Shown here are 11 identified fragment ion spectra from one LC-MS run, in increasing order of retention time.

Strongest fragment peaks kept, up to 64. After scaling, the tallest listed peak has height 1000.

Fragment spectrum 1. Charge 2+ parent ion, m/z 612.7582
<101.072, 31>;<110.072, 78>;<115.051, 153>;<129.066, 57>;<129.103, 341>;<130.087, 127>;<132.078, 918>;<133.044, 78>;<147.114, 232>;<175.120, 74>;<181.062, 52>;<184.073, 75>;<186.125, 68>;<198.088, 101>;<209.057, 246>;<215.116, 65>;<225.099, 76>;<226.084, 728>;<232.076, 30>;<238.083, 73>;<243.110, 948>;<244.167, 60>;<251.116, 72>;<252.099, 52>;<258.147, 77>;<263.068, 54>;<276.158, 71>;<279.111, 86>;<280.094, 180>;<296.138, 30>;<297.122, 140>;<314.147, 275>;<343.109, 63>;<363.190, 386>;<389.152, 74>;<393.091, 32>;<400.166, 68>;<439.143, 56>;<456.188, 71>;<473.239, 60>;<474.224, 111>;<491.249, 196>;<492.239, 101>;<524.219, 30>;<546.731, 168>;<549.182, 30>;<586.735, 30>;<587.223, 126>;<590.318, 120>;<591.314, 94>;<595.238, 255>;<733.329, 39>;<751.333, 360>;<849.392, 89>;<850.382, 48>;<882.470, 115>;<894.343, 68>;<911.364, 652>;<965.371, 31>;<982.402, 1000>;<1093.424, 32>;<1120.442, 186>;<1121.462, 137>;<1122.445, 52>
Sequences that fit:
1) NQAC[Carbamidomethyl]C[Carbamidomethyl]VQ[Deamidated]SEK (0.99)
Calculated mass: 1223.4911 Da
Backbone bonds with an ion: 6 of 9
Peak annotations: 101.07 imm(Q) | 129.10 y1-H2O | 130.09 y1-NH3 | 133.04 imm(C(cam)) | 147.11 y1 | 215.12 a2 | 225.10 b2-H2O | 226.08 b2-NH3 | 232.08 int. AC[Carbamidomethyl] | 243.11 b2 | 258.15 y2-H2O | 276.16 y2 | 296.14 b3-H2O | 297.12 b3-NH3 | 314.15 b3 | 363.19 y3 | 389.15 int. C[Carbamidomethyl]VQ[Deamidated] | 456.19 y7++ | 474.22 y4-H2O | 546.73 y9-H2O++ | 549.18 int. C[Carbamidomethyl]C[Carbamidomethyl]VQ[Deamidated] | 733.33 y6-H2O | 751.33 y6 | 894.34 y7-NH3 | 911.36 y7 | 965.37 y8-NH3 | 982.40 y8

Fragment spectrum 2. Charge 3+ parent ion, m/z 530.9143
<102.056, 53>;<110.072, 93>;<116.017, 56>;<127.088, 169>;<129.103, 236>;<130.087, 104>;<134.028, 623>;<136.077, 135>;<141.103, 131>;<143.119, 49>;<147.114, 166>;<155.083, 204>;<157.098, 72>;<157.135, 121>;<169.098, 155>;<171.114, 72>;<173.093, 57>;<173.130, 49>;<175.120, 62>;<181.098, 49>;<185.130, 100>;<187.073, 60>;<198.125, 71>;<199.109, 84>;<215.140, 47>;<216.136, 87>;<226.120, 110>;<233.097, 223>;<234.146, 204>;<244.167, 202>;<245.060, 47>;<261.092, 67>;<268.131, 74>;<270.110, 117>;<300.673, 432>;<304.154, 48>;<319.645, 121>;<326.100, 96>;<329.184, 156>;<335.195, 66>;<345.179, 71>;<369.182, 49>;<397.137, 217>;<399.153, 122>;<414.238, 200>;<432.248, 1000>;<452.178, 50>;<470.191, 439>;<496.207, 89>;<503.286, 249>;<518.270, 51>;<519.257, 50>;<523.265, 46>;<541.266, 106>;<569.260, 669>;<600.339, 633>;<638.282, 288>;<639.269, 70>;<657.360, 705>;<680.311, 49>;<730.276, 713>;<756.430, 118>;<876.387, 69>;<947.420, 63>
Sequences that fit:
1) [Acetyl]-M[Oxidation]ADEAVC[Carbamidomethyl]VGPAPTSK (0.99)
Calculated mass: 1589.7065 Da
Backbone bonds with an ion: 9 of 14
Peak annotations: 102.06 imm(E) | 129.10 y1-H2O | 130.09 y1-NH3 | 147.11 y1 | 216.14 y2-H2O | 226.12 int. GPA | 233.10 a2 | 234.15 y2 | 261.09 b2 | 300.67 y6++ | 329.18 y7++ | 335.20 y3 | 414.24 y4-H2O | 432.25 y4 | 503.29 y5 | 600.34 y6 | 657.36 y7 | 756.43 y8

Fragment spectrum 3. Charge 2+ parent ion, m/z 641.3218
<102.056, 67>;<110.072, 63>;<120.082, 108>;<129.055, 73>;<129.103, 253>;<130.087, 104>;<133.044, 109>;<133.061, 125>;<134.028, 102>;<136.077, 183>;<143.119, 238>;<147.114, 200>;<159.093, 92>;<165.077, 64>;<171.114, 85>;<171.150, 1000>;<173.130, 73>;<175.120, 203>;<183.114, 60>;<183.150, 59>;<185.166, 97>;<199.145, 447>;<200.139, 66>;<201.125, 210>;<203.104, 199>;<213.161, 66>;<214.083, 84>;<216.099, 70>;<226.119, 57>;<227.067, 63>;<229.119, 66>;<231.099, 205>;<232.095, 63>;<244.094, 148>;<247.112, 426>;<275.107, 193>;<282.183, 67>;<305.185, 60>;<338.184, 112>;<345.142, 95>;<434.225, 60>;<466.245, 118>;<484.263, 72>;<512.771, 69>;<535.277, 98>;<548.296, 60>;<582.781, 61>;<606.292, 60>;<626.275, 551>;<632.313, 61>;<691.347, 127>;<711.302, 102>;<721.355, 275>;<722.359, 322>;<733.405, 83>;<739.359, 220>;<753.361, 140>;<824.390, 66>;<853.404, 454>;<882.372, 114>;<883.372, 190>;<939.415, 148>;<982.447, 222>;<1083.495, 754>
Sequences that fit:
1) VVTQ[Deamidated]NIC[Carbamidomethyl]QYR (0.99)
Calculated mass: 1280.6183 Da
Backbone bonds with an ion: 8 of 9
Peak annotations: 133.04 imm(C(cam)) | 136.08 imm(Y) | 171.15 a2 | 173.13 int. VT-CO | 175.12 y1 | 183.11 int. VT-H2O | 199.15 b2 | 201.13 int. VT | 203.10 int. TQ[Deamidated]-CO | 216.10 int. Q[Deamidated]N-CO | 231.10 int. TQ[Deamidated] | 244.09 int. Q[Deamidated]N | 282.18 b3-H2O | 338.18 y2 | 345.14 int. TQ[Deamidated]N | 466.25 y3 | 582.78 y9-H2O++ | 626.28 y4 | 632.31 precursor-H2O++ | 739.36 y5 | 853.40 y6 | 982.45 y7 | 1083.50 y8

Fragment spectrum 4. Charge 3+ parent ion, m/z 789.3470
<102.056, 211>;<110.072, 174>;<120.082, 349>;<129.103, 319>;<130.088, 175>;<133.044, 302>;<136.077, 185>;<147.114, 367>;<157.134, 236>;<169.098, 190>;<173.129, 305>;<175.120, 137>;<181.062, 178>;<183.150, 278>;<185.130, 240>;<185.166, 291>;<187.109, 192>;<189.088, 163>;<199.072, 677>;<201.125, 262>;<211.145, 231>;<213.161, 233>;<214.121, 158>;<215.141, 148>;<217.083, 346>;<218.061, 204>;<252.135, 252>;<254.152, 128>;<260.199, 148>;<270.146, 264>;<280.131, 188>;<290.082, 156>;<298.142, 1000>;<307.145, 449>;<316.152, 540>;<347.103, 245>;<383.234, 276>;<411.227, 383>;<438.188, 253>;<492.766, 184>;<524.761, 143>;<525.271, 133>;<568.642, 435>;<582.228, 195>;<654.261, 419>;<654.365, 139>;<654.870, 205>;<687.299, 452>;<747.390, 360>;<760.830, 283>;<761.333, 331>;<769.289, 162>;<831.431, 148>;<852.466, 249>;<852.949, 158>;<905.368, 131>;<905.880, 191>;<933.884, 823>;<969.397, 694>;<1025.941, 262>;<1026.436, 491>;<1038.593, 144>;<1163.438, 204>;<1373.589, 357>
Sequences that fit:
1) ESVLAGC[Carbamidomethyl]EFPLHQEN[Deamidated]SEMC[Carbamidomethyl]K (0.98)
Calculated mass: 2365.0025 Da
Backbone bonds with an ion: 13 of 19
Peak annotations: 102.06 a1 | 110.07 imm(H) | 120.08 imm(F) | 129.10 y1-H2O | 130.09 y1-NH3 | 133.04 imm(C(cam)) | 147.11 y1 | 157.13 int. LA-CO | 169.10 int. SV-H2O | 183.15 int. PL-CO | 185.13 int. LA | 185.17 int. VL-CO | 187.11 int. SV | 189.09 a2 | 199.07 b2-H2O | 211.15 int. PL | 213.16 int. VL | 217.08 b2 | 218.06 int. GC[Carbamidomethyl] | 290.08 int. C[Carbamidomethyl]E | 298.14 b3-H2O | 307.15 y2 | 316.15 b3 | 347.10 int. GC[Carbamidomethyl]E | 411.23 b4-H2O | 438.19 y3 | 582.23 y9++ | 654.26 y5 | 687.30 y11++ | 760.83 y12++ | 761.33 y12++ isotope | 769.29 y6 | 905.37 y14++ | 933.88 y15++ | 969.40 y16++ | 1025.94 y17++ | 1026.44 y17++ isotope | 1163.44 y9 | 1373.59 y11

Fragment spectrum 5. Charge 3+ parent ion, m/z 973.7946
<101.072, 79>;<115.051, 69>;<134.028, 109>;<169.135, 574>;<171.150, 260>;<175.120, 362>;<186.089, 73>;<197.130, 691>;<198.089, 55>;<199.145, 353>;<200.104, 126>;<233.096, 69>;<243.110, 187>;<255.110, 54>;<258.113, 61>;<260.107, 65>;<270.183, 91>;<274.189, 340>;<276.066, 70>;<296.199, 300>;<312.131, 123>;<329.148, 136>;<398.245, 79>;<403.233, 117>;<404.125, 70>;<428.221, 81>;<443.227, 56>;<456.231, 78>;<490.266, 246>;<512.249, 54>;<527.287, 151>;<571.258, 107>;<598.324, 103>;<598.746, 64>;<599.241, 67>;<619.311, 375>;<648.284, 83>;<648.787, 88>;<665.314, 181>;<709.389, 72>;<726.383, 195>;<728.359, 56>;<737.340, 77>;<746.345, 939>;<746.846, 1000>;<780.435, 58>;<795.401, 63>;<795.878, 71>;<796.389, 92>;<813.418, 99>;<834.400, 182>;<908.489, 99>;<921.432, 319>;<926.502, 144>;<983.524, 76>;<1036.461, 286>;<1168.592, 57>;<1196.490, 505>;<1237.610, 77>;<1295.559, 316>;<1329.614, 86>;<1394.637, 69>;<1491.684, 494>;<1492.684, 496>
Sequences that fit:
1) VVAQEAQSLGGQ[Deamidated]C[Carbamidomethyl]VPVVC[Carbamidomethyl]DSSQESEVR (0.99)
Calculated mass: 2918.3386 Da
Backbone bonds with an ion: 22 of 26
Peak annotations: 101.07 imm(Q) | 115.05 int. GG | 169.14 int. VP-CO | 171.15 a2 | 175.12 y1 | 197.13 int. VP | 199.15 b2 | 200.10 int. AQ | 258.11 int. QE | 260.11 int. C[Carbamidomethyl]V | 270.18 b3 | 274.19 y2 | 276.07 int. C[Carbamidomethyl]D | 296.20 int. VPV | 329.15 int. AQE | 398.25 b4 | 403.23 y3 | 404.13 int. GGQ[Deamidated]C[Carbamidomethyl] | 456.23 int. C[Carbamidomethyl]VPV | 490.27 y4 | 527.29 b5 | 571.26 int. PVVC[Carbamidomethyl]D | 598.32 b6 | 598.75 y10++ | 619.31 y5 | 648.28 y11++ | 648.79 y11++ isotope | 726.38 b7 | 737.34 y13-H2O++ | 746.35 y13++ | 746.85 y13++ isotope | 795.40 b8-H2O | 795.88 y14++ | 796.39 b8-NH3 | 813.42 b8 | 834.40 y7 | 908.49 b9-H2O | 921.43 y8 | 926.50 b9 | 983.52 b10 | 1036.46 y9 | 1196.49 y10 | 1295.56 y11 | 1329.61 b13 | 1394.64 y12 | 1491.68 y13 | 1492.68 y13 isotope

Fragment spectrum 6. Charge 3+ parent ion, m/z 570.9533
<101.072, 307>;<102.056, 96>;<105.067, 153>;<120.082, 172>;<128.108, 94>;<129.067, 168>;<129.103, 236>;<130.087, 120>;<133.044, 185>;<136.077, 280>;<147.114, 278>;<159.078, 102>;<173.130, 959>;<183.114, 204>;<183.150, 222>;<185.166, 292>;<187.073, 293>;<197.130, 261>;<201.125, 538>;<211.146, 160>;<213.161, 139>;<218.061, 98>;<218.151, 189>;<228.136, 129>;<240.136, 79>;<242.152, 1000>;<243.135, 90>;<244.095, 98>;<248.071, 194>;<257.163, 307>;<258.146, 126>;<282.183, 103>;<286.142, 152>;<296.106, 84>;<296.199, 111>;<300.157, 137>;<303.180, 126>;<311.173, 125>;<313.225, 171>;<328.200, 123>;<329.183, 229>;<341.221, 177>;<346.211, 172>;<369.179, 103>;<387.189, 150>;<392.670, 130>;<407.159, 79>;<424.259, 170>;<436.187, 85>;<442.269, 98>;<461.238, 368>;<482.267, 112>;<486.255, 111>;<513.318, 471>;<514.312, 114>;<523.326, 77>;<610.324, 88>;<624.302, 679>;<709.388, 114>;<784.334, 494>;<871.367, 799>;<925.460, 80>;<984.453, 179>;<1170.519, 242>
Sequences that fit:
1) GALVTVGQ[Deamidated]LSC[Carbamidomethyl]YDQAK (0.99)
Calculated mass: 1709.8294 Da
Backbone bonds with an ion: 13 of 15
Peak annotations: 101.07 a2 | 129.07 b2 | 129.10 y1-H2O | 130.09 y1-NH3 | 133.04 imm(C(cam)) | 136.08 imm(Y) | 147.11 y1 | 159.08 int. GQ[Deamidated]-CO | 185.17 int. LV-CO | 187.07 int. GQ[Deamidated] | 201.13 y2-NH3 | 213.16 int. LV | 218.15 y2 | 240.14 int. TVG-H2O | 242.15 b3 | 243.14 int. Q[Deamidated]L | 244.10 int. DQ | 248.07 int. SC[Carbamidomethyl] | 258.15 int. TVG | 286.14 int. VGQ[Deamidated] | 300.16 int. GQ[Deamidated]L | 313.23 a4 | 328.20 y3-H2O | 329.18 y3-NH3 | 341.22 b4 | 346.21 y3 | 387.19 int. TVGQ[Deamidated] | 392.67 y6++ | 407.16 int. YDQ | 424.26 b5-H2O | 436.19 y7++ | 442.27 b5 | 461.24 y4 | 523.33 b6-H2O | 624.30 y5 | 709.39 b8-H2O | 784.33 y6 | 871.37 y7 | 984.45 y8 | 1170.52 y10

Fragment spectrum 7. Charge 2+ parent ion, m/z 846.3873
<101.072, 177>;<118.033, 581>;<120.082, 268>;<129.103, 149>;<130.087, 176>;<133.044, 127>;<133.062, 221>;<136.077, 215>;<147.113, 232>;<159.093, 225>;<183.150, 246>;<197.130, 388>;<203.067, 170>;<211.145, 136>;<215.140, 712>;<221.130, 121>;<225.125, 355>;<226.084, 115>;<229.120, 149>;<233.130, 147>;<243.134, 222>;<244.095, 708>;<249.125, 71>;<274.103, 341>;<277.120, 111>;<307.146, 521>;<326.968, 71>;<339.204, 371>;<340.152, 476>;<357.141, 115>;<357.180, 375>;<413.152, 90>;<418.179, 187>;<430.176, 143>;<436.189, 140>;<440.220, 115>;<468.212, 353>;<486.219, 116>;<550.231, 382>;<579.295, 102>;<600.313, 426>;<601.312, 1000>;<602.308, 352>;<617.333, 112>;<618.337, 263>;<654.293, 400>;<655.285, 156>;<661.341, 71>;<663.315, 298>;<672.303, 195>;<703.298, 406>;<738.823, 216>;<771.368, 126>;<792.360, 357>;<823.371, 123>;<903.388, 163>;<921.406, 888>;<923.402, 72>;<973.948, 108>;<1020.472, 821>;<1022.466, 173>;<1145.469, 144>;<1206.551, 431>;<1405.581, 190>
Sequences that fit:
1) ELDQWVEQ[Deamidated]LNEC[Carbamidomethyl]K (0.99)
Calculated mass: 1690.7509 Da
Backbone bonds with an ion: 10 of 12
Peak annotations: 101.07 imm(Q) | 129.10 y1-H2O | 130.09 y1-NH3 | 133.04 imm(C(cam)) | 147.11 y1 | 159.09 imm(W) | 215.14 a2 | 225.13 b2-H2O | 229.12 int. LD | 243.13 b2 | 244.10 int. DQ | 307.15 y2 | 340.15 b3-H2O | 357.18 int. LDQ | 418.18 y3-H2O | 430.18 int. DQW | 436.19 y3 | 468.21 b4-H2O | 486.22 b4 | 550.23 y4 | 654.29 b5-H2O | 663.32 y5 | 672.30 b5 | 771.37 b6 | 792.36 y6 | 903.39 y7-H2O | 921.41 y7 | 1020.47 y8 | 1206.55 y9

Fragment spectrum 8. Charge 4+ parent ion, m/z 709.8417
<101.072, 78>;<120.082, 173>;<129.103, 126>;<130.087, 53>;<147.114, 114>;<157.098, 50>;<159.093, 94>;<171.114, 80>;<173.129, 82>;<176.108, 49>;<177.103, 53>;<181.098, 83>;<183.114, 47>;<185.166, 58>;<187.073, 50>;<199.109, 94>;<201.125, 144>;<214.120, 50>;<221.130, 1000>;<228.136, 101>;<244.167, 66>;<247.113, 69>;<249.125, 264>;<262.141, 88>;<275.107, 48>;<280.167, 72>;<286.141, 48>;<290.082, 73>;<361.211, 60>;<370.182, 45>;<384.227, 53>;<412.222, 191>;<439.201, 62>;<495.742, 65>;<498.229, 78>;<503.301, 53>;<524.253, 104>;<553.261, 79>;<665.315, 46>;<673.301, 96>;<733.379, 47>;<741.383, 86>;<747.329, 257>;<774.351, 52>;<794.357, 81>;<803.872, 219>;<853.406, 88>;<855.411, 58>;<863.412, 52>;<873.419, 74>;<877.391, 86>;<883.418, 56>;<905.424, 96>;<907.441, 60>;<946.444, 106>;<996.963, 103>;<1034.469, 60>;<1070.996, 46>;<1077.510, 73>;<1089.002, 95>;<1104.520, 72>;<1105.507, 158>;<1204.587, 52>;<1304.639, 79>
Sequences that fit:
1) TFPTVNPSTGEVIC[Carbamidomethyl]Q[Deamidated]VAEGDKEDVDK (0.99)
Calculated mass: 2835.3120 Da
Backbone bonds with an ion: 15 of 25
Peak annotations: 120.08 imm(F) | 129.10 y1-H2O | 130.09 y1-NH3 | 147.11 y1 | 171.11 int. VA | 173.13 int. TV-CO | 181.10 int. PT-H2O | 183.11 int. TV-H2O | 187.07 int. GE | 199.11 int. PT | 201.13 int. TV | 214.12 int. VN | 221.13 a2 | 249.13 b2 | 262.14 y2 | 286.14 int. PST | 290.08 int. C[Carbamidomethyl]Q[Deamidated] | 361.21 y3 | 412.22 int. PTVN | 553.26 y10++ | 733.38 y6 | 747.33 y13++ | 803.87 y14++ | 853.41 y15++ | 863.41 y24+++ | 905.42 y8 | 946.44 y17++ | 996.96 y18++ | 1034.47 y9 | 1089.00 y20++ | 1105.51 y10 | 1204.59 y11

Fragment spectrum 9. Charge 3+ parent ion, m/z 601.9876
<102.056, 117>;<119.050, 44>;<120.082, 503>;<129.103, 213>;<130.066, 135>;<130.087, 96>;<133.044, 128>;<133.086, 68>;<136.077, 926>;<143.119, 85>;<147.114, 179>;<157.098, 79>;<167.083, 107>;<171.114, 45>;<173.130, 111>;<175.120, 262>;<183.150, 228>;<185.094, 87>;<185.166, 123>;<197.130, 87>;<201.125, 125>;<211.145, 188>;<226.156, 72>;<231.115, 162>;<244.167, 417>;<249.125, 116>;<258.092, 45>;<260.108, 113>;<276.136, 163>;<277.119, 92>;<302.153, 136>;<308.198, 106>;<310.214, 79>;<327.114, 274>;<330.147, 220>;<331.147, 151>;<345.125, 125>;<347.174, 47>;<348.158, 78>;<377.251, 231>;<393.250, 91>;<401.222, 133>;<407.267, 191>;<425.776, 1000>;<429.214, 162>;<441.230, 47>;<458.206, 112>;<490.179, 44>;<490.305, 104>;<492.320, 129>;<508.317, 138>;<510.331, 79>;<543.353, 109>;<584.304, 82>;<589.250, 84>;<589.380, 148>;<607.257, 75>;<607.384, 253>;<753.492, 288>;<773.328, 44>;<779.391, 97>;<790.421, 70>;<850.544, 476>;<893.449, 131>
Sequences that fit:
1) EFAVC[Carbamidomethyl]PSYPPIVTVPK (0.99)
Calculated mass: 1802.9277 Da
Backbone bonds with an ion: 8 of 15
Peak annotations: 102.06 a1 | 120.08 imm(F) | 129.10 y1-H2O | 130.09 y1-NH3 | 133.04 imm(C(cam)) | 136.08 imm(Y) | 143.12 int. AV-CO | 147.11 y1 | 157.10 int. PS-CO | 167.08 int. PS-H2O | 171.11 int. AV | 173.13 int. VT-CO | 183.15 int. PI-CO | 185.09 int. PS | 197.13 int. VP | 201.13 int. VT | 211.15 int. PI | 226.16 y2-H2O | 244.17 y2 | 249.13 a2 | 258.09 int. C[Carbamidomethyl]P | 260.11 int. VC[Carbamidomethyl] | 277.12 b2 | 308.20 int. PPI | 310.21 int. PIV | 327.11 int. C[Carbamidomethyl]PS-H2O | 330.15 b3-H2O | 331.15 int. AVC[Carbamidomethyl] | 345.13 int. C[Carbamidomethyl]PS | 348.16 b3 | 377.25 y7++ | 407.27 int. PPIV | 425.78 y8++ | 429.21 b4-H2O | 508.32 int. PPIVT | 510.33 int. PIVTV | 543.35 y5 | 589.25 b5-H2O | 607.26 b5 | 607.38 int. PPIVTV | 753.49 y7 | 773.33 b7-H2O | 850.54 y8

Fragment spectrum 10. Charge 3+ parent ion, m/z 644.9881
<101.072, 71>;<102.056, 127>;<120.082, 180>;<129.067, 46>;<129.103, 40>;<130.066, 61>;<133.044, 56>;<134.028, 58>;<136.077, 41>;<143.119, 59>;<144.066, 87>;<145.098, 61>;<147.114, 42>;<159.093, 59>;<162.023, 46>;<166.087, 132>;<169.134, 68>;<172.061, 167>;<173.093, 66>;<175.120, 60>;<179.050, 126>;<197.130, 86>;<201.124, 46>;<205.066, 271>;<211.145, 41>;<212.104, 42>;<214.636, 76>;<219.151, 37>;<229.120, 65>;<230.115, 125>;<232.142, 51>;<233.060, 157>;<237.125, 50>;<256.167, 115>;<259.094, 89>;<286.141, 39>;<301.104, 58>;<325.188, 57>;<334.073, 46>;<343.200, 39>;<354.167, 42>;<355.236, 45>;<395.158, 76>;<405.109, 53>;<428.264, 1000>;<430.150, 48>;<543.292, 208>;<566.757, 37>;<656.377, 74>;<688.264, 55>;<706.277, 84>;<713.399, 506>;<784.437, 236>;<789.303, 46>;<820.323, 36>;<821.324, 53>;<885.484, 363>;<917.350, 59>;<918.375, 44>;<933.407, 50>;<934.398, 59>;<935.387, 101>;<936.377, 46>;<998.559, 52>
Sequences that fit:
1) AC[Carbamidomethyl]GDSTLTQ[Deamidated]ITAGLDPVGR (0.95)
Calculated mass: 1931.9259 Da
Backbone bonds with an ion: 9 of 18
Peak annotations: 101.07 int. AG-CO | 129.07 int. AG | 133.04 imm(C(cam)) | 145.10 int. TA-CO | 169.13 int. PV-CO | 173.09 int. TA | 175.12 y1 | 197.13 int. PV | 201.12 int. LD-CO | 212.10 int. TAG-H2O | 214.64 y4++ | 229.12 int. LD | 230.12 int. TAG | 232.14 y2 | 286.14 int. GLD | 343.20 int. ITAG | 428.26 y4 | 543.29 y5 | 656.38 y6 | 713.40 y7 | 784.44 y8 | 885.48 y9 | 935.39 b9

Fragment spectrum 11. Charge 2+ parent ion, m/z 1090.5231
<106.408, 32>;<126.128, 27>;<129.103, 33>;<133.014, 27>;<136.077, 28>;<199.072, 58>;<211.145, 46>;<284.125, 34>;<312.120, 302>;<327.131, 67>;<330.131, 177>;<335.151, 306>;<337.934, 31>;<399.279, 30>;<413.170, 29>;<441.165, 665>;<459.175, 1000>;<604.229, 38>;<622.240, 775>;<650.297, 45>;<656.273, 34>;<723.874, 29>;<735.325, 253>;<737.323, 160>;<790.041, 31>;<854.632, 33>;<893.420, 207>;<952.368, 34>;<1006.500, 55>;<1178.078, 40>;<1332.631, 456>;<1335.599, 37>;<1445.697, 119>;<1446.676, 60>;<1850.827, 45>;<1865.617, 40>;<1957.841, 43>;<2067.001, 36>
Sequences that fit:
1) [Carbamyl]-ADTQYILPNDIGVSSLDC[Carbamidomethyl]R (0.99)
Calculated mass: 2179.0215 Da
Backbone bonds with an ion: 9 of 18
Peak annotations: 136.08 imm(Y) | 211.15 int. LP | 327.13 int. PND | 335.15 y2 | 441.17 b4-H2O | 459.18 b4 | 604.23 b5-H2O | 622.24 b5 | 650.30 y5 | 735.33 b6 | 737.32 y6 | 893.42 y8 | 1006.50 y9 | 1332.63 y12 | 1445.70 y13

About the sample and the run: Source organism: Homo sapiens. Digestion protease: trypsin. The data were collected using HCD fragmentation.